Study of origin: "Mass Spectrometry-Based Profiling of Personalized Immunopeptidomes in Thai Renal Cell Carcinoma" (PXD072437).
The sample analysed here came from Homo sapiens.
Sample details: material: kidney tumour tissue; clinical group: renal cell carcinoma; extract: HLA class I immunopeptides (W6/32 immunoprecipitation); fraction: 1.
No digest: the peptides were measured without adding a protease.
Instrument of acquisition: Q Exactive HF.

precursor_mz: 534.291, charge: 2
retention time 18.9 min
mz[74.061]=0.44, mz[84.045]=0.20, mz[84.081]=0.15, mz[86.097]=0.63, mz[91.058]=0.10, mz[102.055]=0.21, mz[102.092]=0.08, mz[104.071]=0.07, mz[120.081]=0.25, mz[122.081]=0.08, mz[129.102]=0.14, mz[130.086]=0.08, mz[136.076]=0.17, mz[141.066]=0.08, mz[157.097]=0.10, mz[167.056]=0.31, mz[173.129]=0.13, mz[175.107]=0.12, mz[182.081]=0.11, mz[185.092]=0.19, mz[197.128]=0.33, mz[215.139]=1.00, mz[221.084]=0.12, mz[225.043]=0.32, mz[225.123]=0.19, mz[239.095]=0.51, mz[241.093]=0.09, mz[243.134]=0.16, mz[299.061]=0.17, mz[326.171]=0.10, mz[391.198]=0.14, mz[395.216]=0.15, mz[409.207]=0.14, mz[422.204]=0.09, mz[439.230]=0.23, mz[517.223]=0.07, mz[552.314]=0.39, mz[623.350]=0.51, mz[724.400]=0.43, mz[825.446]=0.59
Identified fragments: y1 +Y (182.08), y3 +RT (439.23), y4 +I (552.31), y5 +A (623.35), y6 +T (724.40), y7 +T (825.45), b2 +EL (243.13), y3-NH3 (422.20), b2-H2O (225.12), b3-H2O (326.17), a1 (102.06), a2 (215.14), Imm-T (74.06), Imm-E-H2O (84.05), Imm-L/I (86.10), Imm-Y (136.08)
Interpretation: ELTTAIRTY (99%)
Chemical formula: C47H78N12O16; Monoisotopic mass: 1066.5659 Da; Matched intensity: 58%; Species: Homo sapiens; Measured neutral mass: 1066.567 Da; Order taken from the database: E1-L2, R7-T8